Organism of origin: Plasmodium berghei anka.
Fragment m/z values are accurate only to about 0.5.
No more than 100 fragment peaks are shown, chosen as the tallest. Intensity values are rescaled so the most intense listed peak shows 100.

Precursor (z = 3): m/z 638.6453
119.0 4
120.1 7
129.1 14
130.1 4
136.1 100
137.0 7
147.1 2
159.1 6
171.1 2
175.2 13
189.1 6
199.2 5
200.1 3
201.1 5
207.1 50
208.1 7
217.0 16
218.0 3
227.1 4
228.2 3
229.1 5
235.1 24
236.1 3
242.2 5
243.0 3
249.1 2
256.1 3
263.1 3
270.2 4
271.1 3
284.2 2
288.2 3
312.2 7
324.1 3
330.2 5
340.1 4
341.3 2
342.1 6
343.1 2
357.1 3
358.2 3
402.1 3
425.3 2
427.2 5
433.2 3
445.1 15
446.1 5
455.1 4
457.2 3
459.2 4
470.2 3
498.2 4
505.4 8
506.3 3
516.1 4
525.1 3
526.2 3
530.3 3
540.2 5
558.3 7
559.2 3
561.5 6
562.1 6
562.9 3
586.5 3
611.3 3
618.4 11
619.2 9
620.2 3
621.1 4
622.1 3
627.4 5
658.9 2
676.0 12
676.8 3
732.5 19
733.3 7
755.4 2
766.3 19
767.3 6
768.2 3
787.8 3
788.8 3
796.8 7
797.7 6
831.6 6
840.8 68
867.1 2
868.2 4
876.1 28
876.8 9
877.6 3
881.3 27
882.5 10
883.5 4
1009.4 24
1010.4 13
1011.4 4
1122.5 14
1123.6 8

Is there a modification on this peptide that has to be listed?
Yes, record carbamidomethylation on C12.

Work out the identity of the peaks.
175.2: y1+ +R
312.2: y2+ +H
459.2: y3+ +F
619.2: y4+ +C[Carbamidomethyl]
766.3: y5+ +F
881.3: y6+ +D
1009.4: y7+ +K
505.4: y7++
1122.5: y8+ +L
618.4: y9++ +I
676.0: y10++ +D
732.5: y11++ +L
796.8: y12++ +E
840.8: y13++ +S
876.1: y14++ +A
235.1: b2+ +YA
217.0: b2-H2O+
433.2: b4-H2O+
207.1: a2+
120.1: immonium F
136.1: immonium Y
620.2: y4+ isotope
767.3: y5+ isotope
882.5: y6+ isotope
1010.4: y7+ isotope
1123.6: y8+ isotope

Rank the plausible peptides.
YASELDILKDFC[Carbamidomethyl]FHR (0.99)

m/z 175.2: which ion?
The identity of the m/z 175.2 peak is y1+: the last residue (R), charge 1+.

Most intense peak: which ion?
Identity of m/z 136.1: immonium Y - the immonium ion of tyrosine.

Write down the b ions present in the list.
b2.

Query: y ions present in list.
y1, y2, y3, y4, y5, y6, y7, y8, y9, y10, y11, y12, y13 and y14.